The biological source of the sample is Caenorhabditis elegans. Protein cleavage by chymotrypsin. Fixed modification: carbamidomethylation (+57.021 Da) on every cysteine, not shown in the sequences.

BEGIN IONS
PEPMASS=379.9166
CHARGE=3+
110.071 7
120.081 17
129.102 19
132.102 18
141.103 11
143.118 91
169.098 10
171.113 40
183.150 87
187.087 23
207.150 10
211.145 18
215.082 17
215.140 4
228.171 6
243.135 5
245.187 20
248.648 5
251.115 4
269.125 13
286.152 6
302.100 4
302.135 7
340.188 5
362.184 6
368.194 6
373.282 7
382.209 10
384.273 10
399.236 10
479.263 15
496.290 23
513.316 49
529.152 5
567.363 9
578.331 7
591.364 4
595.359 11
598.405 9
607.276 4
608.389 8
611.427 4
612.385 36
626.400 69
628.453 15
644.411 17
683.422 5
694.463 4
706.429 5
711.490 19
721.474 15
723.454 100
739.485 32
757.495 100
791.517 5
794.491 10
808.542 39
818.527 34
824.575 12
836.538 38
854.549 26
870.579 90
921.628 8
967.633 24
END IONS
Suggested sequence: VAPIERVKLL
Reliability: fair, 80%
Other candidates: VAPIERVKIL (speculative, 20%)
Labelled peaks for the leading candidate: 723.454 internal PIERVK; 757.495 y6; 143.118 a2; 870.579 y7; 513.316 internal ERVK; 171.113 b2; 739.485 y6-H2O; 967.633 y8; 496.290 internal PIER; 245.187 y2; 132.102 y1; 628.453 y5; 595.359 internal PIERV; 399.236 internal IER; 384.273 internal RVK; 373.282 y3; 340.188 internal PIE; 611.427 y5-NH3